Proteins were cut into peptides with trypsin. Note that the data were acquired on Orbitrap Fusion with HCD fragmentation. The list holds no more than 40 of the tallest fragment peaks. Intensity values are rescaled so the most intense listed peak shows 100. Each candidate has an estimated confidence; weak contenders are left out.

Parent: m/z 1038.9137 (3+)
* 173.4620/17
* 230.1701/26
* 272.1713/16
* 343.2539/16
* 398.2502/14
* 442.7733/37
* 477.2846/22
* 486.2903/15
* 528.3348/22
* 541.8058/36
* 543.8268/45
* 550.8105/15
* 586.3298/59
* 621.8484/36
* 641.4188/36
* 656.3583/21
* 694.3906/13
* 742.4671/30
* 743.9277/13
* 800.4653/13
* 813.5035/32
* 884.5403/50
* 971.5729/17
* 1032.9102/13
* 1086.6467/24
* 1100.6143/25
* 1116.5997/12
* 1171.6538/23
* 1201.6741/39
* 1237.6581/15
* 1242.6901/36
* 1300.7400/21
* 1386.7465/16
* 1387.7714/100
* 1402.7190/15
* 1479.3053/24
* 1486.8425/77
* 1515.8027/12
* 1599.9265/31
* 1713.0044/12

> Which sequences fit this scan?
{"[TMT6plex]-INALTAASEAAC[Carbamidomethyl]LIVSVDETIK[TMT6plex]NPR": "99%"}

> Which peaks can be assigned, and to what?
230.17  whole tag
272.17  y2
343.25  b1
528.33  b3
543.83  y7 2+
641.42  b4
694.39  y10 2+
742.47  b5
743.93  y11 2+
800.47  y12 2+
813.50  b6
884.54  b7
971.57  b8
1032.91  parent-H2O 3+
1086.65  y7
1100.61  b9
1171.65  b10
1201.67  y8
1237.66  y21 2+
1242.69  b11
1300.74  y9
1386.75  y24 2+
1387.77  y10
1402.72  b12
1486.84  y11
1515.80  b13
1599.93  y12
1713.00  y13